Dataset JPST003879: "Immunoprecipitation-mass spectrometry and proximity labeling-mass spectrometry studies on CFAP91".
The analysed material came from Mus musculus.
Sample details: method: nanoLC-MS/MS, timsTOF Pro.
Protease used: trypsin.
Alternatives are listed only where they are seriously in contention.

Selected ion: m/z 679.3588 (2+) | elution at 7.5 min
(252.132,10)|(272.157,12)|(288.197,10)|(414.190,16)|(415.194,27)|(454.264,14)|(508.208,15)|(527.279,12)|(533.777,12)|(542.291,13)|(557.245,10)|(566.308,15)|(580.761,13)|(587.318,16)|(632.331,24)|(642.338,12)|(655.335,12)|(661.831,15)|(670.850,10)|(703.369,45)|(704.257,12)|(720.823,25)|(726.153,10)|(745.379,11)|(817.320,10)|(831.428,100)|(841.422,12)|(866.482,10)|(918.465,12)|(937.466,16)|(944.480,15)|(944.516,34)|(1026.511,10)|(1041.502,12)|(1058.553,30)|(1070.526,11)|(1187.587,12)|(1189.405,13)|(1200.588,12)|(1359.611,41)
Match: (cam)-IENLQAQSELR
ID confidence: 0.90
Next best: none in contention
Mods: carbamidomethylation on the N-terminus
Molecular formula: C56H96N18O21
Monoisotopic mass: 1356.6997 Da
Mass error: +2.4 ppm
Bond coverage: 7 of 10
Fragment annotation:
ion	m/z
y(2)	288.197
y(5)	632.331
y(6)	703.369
y(7)	831.428
y(8)	944.516
y(9)	1058.553
y(10)	1187.587
b(3)	414.190
b(4)	527.279
b(5)	655.335
a(2)	272.157
p-NH3++	670.850
int QAQS	415.194